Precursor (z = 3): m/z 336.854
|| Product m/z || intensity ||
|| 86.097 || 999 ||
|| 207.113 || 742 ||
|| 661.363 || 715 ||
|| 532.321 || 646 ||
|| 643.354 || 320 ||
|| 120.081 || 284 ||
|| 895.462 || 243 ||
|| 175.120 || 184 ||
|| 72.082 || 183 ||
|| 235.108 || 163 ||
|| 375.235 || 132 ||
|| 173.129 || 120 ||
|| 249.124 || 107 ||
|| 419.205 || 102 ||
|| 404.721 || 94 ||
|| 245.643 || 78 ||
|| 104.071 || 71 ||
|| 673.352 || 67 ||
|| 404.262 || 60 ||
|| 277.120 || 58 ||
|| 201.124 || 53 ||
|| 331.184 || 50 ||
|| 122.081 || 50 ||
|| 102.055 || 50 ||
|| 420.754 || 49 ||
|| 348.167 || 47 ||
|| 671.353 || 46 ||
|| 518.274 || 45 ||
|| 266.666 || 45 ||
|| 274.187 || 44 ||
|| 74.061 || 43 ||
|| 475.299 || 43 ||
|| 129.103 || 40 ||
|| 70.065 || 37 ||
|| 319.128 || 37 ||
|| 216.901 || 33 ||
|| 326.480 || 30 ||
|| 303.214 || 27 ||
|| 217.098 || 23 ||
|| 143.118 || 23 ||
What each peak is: immonium T (74.061), immonium L/I (86.097), immonium E (102.055), immonium F (120.081), a2 (173.129), y1 (175.120), b2 (201.124), int. SF-CO (207.113), int. SF-H2O (217.098), int. SF (235.108), int. FE-CO (249.124), y5 2+ (266.666), int. FE (277.120), y2 (303.214), y6 2+ (331.184), y3 (404.262), y7 2+ (404.721), y4 (475.299), y5 (532.321), y6-H2O (643.354), y6 (661.363), y8 (895.462)
Candidate: LSFEGATKR
Confidence in the match: 99%
PTMs: none; Elemental formula: C44H73N13O14; Theoretical neutral mass: 1007.5400 Da; Bond coverage: 8 of 8; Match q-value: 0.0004; From protein: Exosome complex component RRP40 (EXOSC3, Q9NQT5); Position in protein: 144-152; Observed mass: 1007.540 Da

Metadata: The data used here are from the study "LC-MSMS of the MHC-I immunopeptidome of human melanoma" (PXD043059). Sample organism: Homo sapiens. Conditions of this sample: extract: MHC class I immunoprecipitated peptides. Digestion enzyme: none used. Instrument: orbitrap.